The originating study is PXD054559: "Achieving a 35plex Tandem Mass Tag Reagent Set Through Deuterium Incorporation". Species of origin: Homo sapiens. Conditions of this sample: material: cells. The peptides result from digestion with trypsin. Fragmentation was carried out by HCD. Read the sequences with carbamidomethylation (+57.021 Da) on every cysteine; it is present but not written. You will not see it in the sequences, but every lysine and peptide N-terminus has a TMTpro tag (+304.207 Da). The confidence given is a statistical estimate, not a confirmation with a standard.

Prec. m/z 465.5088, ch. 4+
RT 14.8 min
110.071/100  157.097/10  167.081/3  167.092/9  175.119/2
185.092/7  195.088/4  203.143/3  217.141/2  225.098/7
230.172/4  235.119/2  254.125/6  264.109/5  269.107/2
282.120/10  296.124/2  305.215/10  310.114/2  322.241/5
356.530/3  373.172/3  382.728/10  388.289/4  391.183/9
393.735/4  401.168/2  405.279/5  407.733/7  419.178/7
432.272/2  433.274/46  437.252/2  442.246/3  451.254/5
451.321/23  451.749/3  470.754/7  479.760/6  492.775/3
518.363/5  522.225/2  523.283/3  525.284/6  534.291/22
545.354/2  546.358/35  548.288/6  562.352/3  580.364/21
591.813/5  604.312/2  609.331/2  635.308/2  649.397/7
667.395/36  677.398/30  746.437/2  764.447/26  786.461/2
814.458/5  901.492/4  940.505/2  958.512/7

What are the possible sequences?
QLMHSGHPSEK
Est. probability: 0.99

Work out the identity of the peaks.
m/z 451.321: y1
m/z 580.364: y2
m/z 667.395: y3
m/z 764.447: y4
m/z 382.728: y4++
m/z 523.283: y7++
m/z 591.813: y8++
m/z 433.274: b1
m/z 546.358: b2
m/z 677.398: b3
m/z 814.458: b4
m/z 407.733: b4++
m/z 901.492: b5
m/z 451.254: b5++
m/z 958.512: b6
m/z 479.760: b6++
m/z 548.288: b7++
m/z 562.352: y2-H2O
m/z 746.437: y4-H2O
m/z 442.246: b5-H2O++
m/z 940.505: b6-H2O
m/z 470.754: b6-H2O++
m/z 405.279: a1
m/z 518.363: a2
m/z 786.461: a4
m/z 157.097: PS-CO internal
m/z 167.081: PS-H2O internal
m/z 167.092: GH-CO internal
m/z 185.092: PS internal
m/z 195.088: GH internal
m/z 225.098: HS internal
m/z 235.119: HP internal
m/z 264.109: HSG-H2O internal
m/z 269.107: MH internal
m/z 282.120: HSG internal
m/z 419.178: HSGH internal
m/z 110.071: Imm-H
m/z 305.215: cleaved tag

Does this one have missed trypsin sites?
None present.

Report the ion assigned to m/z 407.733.
Assignment for m/z 407.733: b4++, i.e. the first 4 residues (QLMH), charge 2+.

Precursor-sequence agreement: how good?
The m/z calculates to 465.5077, so the error is +2.4 ppm.

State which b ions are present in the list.
b1, b2, b3, b4, b5, b6 and b7.